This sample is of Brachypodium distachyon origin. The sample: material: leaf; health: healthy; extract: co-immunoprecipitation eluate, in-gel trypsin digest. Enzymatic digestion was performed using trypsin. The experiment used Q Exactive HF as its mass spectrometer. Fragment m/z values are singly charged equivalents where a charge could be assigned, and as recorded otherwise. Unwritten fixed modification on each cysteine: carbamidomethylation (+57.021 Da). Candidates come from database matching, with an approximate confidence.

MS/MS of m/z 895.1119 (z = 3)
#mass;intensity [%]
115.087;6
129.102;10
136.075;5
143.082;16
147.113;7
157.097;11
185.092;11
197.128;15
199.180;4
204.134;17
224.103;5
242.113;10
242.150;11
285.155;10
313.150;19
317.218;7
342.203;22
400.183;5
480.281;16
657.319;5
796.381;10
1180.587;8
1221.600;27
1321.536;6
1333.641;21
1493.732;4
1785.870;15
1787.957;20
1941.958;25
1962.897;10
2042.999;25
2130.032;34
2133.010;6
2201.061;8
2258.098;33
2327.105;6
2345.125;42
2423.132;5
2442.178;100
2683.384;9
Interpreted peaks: 115.087 [a2], 129.102 [y1-18], 136.075 [imm. Y], 143.082 [b2], 147.113 [y1], 157.097 [internal GV], 185.092 [internal PS], 197.128 [internal VP], 204.134 [y2], 224.103 [internal PSG-18], 242.113 [internal PSG], 242.150 [b3], 313.150 [internal PSGA], 317.218 [y3], 400.183 [internal PSGAS], 480.281 [y4], 796.381 [y8], 1180.587 [y11], 1221.600 [y24(2+)], 1785.870 [y16], 1941.958 [y18], 2042.999 [y19], 2130.032 [y20], 2201.061 [y21], 2258.098 [y22], 2327.105 [y23-18], 2345.125 [y23], 2442.178 [y24]
Candidates, best first:
1) AAVPSGASTGVYEALELRDGGSDYLGK 0.99
Theoretical neutral mass: 2682.3137 Da
Intensity explained: 81%
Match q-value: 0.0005
Residues whose order the peaks leave open: G10-V11, Y12-E16, L17-D19, G20-D23